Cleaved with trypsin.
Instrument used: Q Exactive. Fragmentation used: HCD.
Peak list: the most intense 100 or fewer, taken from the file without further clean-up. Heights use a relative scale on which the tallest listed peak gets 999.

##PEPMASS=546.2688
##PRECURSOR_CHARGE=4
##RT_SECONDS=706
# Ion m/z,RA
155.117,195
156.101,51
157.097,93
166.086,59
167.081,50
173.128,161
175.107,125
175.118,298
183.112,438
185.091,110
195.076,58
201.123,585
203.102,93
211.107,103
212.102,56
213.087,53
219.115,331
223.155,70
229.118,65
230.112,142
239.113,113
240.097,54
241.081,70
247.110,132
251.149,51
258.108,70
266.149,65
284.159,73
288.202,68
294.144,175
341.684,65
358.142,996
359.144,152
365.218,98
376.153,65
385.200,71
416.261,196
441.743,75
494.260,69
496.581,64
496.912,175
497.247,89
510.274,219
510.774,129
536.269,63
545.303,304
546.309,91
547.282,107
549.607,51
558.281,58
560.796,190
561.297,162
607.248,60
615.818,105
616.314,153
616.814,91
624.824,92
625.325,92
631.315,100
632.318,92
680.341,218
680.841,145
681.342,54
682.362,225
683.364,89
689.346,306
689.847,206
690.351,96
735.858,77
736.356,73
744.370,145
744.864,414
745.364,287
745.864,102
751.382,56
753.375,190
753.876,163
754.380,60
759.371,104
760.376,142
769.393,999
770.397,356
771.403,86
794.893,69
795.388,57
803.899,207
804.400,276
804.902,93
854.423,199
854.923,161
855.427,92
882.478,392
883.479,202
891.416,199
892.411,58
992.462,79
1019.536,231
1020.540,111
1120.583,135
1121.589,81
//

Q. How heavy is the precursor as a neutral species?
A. Computed: 2181.046 Da. Method: (m/z − 1.00728) × 4.

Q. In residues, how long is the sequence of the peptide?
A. Residues: 18.

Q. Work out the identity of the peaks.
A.
y1: 175.118
y2: 288.202
y3: 416.261
y5: 682.362
y5^2: 341.684
y6: 769.393
y6^2: 385.200
y7: 882.478
y7^2: 441.743
y8: 1019.536
y8^2: 510.274
y9: 1120.583
y9^2: 560.796
y10^2: 624.824
y11^2: 689.346
y12^2: 753.375
y13^2: 803.899
y13^3: 536.269
y14^2: 854.423
b2: 229.118
b3: 376.153
y6-H2O: 751.382
y10-H2O^2: 615.818
y10-NH3^2: 616.314
y11-H2O^2: 680.341
y12-H2O^2: 744.370
y12-NH3^2: 744.864
y13-H2O^2: 794.893
b2-H2O: 211.107
b3-H2O: 358.142
a2: 201.123
internal TT-CO: 175.107
internal TT-H2O: 185.091
internal TT: 203.102
internal TQ-H2O: 212.102
internal VM[+15.9949]-CO: 219.115
internal HI-CO: 223.155
internal TQ: 230.112
internal TH: 239.113
internal QE-H2O: 240.097
internal VM[+15.9949]: 247.110
internal HI: 251.149
internal QE: 258.108
b3-H2O+i: 359.144
y8^2+i: 510.774
y9^2+i: 561.297
y10-NH3^2+i: 616.814
y10^2+i: 625.325
y11-H2O^2+i: 680.841
y11-H2O^2+2i: 681.342
y5+i: 683.364
y11^2+i: 689.847
y11^2+2i: 690.351
y12-NH3^2+i: 745.364
y12-NH3^2+2i: 745.864
y12^2+i: 753.876
y12^2+2i: 754.380
y6+i: 770.397
y6+2i: 771.403
y13-H2O^2+i: 795.388
y13^2+i: 804.400
y13^2+2i: 804.902
y14^2+i: 854.923
y14^2+2i: 855.427
y7+i: 883.479
y8+i: 1020.540
y9+i: 1121.589

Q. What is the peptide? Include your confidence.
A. {"EVM[+15.9949]VTTQEQTHISHEQIR": "confident, 99%"}

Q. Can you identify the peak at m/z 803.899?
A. The peak at m/z 803.899 belongs to y13^2, i.e. the last 13 residues (TQEQTHISHEQIR), charge 2+.

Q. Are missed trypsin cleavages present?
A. No site was missed.

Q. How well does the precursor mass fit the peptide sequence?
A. Calculated m/z: 546.2694; error: -1.1 ppm.

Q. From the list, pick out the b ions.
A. b2 and b3.